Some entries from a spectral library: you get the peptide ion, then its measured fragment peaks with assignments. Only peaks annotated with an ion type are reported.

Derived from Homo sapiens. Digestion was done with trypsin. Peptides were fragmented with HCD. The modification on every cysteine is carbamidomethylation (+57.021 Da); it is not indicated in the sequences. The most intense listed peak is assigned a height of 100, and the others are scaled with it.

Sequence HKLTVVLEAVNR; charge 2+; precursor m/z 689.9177
1. peak 110.0722 I=48 (immonium H)
2. peak 175.1204 I=6 (y1)
3. peak 248.1520 I=24 (b2-H2O)
4. peak 249.1337 I=1 (b2-NH3)
5. peak 266.1626 I=51 (b2)
6. peak 272.1368 I=3 (y2-NH3)
7. peak 289.1630 I=3 (y2)
8. peak 361.2368 I=20 (b3-H2O)
9. peak 379.2472 I=19 (b3)
10. peak 388.2327 I=1 (y3)
11. peak 459.2708 I=12 (y4)
12. peak 462.2838 I=4 (b4-H2O)
13. peak 480.2961 I=4 (b4)
14. peak 561.3516 I=4 (b5-H2O)
15. peak 579.3647 I=8 (b5)
16. peak 588.3135 I=8 (y5)
17. peak 612.3849 I=1 (y11-H2O²⁺)
18. peak 621.3868 I=15 (y11²⁺)
19. peak 678.4381 I=5 (b6)
20. peak 680.9103 I=15 (precursor-H2O²⁺)
21. peak 701.3974 I=16 (y6)
22. peak 791.5164 I=2 (b7)
23. peak 800.4664 I=30 (y7)
24. peak 899.5348 I=19 (y8)
25. peak 920.5628 I=3 (b8)
26. peak 1000.5845 I=52 (y9)
27. peak 1095.6610 I=3 (y10-H2O)
28. peak 1096.6599 I=4 (y10-H2O M+1)
29. peak 1113.6689 I=100 (y10)
30. peak 1241.7589 I=11 (y11)
Certainty: 0.99